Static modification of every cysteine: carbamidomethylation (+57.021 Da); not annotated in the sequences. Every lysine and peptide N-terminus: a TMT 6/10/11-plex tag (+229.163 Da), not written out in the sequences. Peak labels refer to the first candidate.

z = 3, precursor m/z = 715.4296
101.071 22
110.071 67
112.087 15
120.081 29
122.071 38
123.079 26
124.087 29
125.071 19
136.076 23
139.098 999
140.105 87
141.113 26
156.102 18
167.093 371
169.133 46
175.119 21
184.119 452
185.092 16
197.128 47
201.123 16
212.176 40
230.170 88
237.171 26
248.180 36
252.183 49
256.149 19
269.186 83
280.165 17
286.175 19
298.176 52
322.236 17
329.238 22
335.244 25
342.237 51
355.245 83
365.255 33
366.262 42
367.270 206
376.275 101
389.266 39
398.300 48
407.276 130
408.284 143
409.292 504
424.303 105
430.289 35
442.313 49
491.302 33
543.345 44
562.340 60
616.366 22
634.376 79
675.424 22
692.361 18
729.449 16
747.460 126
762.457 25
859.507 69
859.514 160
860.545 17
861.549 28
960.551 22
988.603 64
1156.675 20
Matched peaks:
* 376.28 = y1
* 491.30 = y2
* 562.34 = y3
* 675.42 = y4
* 762.46 = y5
* 859.51 = y6
* 960.55 = y7
* 1156.68 = y9
* 329.24 = b1
* 634.38 = b4
* 747.46 = b5
* 860.55 = b6
* 988.60 = b7
* 616.37 = b4-H2O
* 729.45 = b5-H2O
* 101.07 = Q immonium
* 120.08 = F immonium
* 230.17 = cleaved tag
Putative peptide: VFGTLLQPVTPSLADK
P(correct): 90%
Next best: nothing close
Formula: C94[13C]8H168N20[15N]2O27
Calculated monoisotopic mass: 2143.2658 Da
Explained intensity: 16%
Backbone bonds with an ion: 12 of 15
From protein: Methionine--tRNA ligase, mitochondrial (MARS2, Q96GW9)
Species: Homo sapiens
Neutral mass: 2143.267 Da
Order not fixed by the main ion series: F2-T4, P8-V9

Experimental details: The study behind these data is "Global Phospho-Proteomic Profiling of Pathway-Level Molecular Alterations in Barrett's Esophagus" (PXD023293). Sample origin: Homo sapiens. Conditions of this sample: material: esophageal biopsy; multiplexed: Barrett's esophagus, paired adjacent normal and non-Barrett's control biopsies. The sample was digested using trypsin. Analysis was carried out on Q Exactive HF-X. Where isotope peaks gave a fragment's charge, it was converted to its singly charged m/z.